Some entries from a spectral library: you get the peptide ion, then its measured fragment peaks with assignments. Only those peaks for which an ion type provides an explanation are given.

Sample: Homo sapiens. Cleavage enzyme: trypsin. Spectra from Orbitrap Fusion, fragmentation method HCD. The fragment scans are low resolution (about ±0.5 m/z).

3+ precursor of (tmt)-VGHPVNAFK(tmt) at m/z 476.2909
262.29 97 b3^2+ or y2^2+
301.31 121 a1
311.03 96 b4^2+
329.38 139 b1
376.34 429 y1
377.30 119 y1 M+1
386.33 248 b2
387.21 88 b2 M+1
495.41 365 a3
523.35 999 y2 or b3
594.46 182 y3
708.51 442 y4
709.48 140 y4 M+1
Assignment confidence: near certain, 99%